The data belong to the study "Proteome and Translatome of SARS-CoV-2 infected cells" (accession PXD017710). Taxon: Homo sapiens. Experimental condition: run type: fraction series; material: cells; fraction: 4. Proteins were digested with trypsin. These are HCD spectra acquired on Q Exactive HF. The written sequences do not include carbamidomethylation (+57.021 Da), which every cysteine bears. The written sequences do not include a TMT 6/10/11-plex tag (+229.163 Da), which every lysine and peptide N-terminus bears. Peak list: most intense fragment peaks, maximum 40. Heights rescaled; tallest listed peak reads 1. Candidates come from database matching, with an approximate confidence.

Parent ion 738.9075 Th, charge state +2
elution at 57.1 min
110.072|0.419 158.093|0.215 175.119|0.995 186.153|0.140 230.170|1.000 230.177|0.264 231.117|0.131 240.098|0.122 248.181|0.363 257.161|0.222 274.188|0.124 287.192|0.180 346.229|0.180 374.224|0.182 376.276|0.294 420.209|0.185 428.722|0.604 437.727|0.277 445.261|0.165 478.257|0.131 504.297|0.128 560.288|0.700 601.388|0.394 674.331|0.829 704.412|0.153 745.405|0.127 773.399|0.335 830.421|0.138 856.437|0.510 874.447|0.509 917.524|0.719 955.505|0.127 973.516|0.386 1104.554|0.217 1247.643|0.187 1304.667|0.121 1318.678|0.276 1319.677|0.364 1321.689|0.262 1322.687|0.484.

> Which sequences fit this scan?
GSADNVTVMVVR - 99%

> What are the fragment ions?
175.119  y1 +R
274.188  y2 +V
504.297  y4 +MV
704.412  y6 +TV
917.524  y8 +NV
287.192  b1 +G
374.224  b2 +S
445.261  b3 +A
560.288  b4 +D
674.331  b5 +N
773.399  b6 +V
874.447  b7 +T
973.516  b8 +V
1104.554  b9 +M
158.093  y1-NH3
257.161  y2-NH3
856.437  b7-H2O
955.505  b8-H2O
346.229  a2
745.405  a6
231.117  int VM
230.170  cleaved tag

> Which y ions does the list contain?
y1, y2, y4, y6 and y8.